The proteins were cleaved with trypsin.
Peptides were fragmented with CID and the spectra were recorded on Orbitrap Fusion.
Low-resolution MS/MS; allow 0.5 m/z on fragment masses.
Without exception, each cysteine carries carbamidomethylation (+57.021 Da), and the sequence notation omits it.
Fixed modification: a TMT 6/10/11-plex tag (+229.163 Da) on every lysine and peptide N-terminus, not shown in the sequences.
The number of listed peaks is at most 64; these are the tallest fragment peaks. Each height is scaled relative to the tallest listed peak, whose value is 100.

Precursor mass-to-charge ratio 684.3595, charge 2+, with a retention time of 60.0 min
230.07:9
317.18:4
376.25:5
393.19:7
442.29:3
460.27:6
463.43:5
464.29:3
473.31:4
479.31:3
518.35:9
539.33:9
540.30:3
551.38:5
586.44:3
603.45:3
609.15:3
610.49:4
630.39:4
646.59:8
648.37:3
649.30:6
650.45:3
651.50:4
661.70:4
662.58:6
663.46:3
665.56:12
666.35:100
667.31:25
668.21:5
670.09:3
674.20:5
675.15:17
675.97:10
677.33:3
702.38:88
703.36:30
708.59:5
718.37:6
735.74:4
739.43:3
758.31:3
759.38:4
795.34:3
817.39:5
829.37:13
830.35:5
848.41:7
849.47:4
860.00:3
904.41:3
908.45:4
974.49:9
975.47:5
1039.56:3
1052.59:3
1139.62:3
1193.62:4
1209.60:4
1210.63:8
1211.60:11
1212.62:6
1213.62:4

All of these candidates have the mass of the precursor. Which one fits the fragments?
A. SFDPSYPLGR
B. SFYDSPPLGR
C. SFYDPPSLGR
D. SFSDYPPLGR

Candidate D, SFSDYPPLGR.

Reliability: near certain, 99%
Identified fragments:
666.35	b4
702.38	y6
703.36	y6 M+1
667.31	b4 M+1
675.15	precursor-18(2+)
829.37	b5
539.33	y5
830.35	b5 M+1
817.39	y7
551.38	b3
317.18	b1
1193.62	b9
908.45	b6-18
648.37	b4-18
442.29	y4
904.41	y8
540.30	y5 M+1